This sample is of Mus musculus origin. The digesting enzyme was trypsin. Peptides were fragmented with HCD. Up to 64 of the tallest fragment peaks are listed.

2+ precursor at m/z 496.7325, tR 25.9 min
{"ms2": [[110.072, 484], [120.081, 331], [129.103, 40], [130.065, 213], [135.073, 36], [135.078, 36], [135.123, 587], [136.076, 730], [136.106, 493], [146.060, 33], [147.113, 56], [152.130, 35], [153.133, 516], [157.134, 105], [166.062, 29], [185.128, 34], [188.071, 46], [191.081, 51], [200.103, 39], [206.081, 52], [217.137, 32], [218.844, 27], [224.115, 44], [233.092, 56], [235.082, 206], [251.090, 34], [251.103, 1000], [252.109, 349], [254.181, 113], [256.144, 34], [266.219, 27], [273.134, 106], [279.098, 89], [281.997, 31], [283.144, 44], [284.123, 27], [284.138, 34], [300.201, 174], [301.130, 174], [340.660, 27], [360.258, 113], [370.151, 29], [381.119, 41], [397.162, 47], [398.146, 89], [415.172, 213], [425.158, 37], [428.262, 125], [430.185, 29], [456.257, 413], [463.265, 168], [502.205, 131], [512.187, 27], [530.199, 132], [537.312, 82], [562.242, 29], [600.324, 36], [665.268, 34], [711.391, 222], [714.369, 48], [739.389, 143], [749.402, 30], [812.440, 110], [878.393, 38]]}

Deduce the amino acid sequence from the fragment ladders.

The precursor sits at m/z 496.7325 with charge 2+, so the neutral mass is 991.450 Da.

The y ions, taken from the C-terminus, build up from water plus a proton (19.018):
y1 153.133: +134.115 = K(+6.02)
y2 300.201: +147.068 = F
y3 463.265: +163.064 = Y
y4 600.324: +137.059 = H
y5 714.369: +114.045 = N
Step from the last y ion to MH+: 278.09 = a gap that could be D + Y, or M + M(+15.99)

For the b series, read from the N-terminus and start from a proton (1.007):
b2 279.098: +278.091 = a gap that could be D + Y, or F + M, or M + M(+15.99)
b4 530.199: +251.101 = a gap that could be H + N
Step from the final b ion to the whole peptide (MH+ - H2O): 444.25 = residues not identified by this step

These steps get as far as <gap 278.091>NHYFK[Label:13C(6)], leaving the gaps open.

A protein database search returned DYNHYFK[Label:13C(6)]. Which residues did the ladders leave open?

The gap of 278.091 is DY, calculated 278.090.
The peptide's calculated mass is 991.450 Da.

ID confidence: 99%
Assignments:
immonium H 110.072
immonium F 120.081
y1-H2O 135.123
immonium Y 136.076
y1-NH3 136.106
y1 153.133
NH-CO internal 224.115
a2 251.103
NH internal 252.109
HY-CO internal 273.134
b2 279.098
y2 300.201
HY internal 301.130
YNH internal 415.172
y3 463.265
a4 502.205
b4-H2O 512.187
b4 530.199
NHYF internal 562.242
y4 600.324
y5 714.369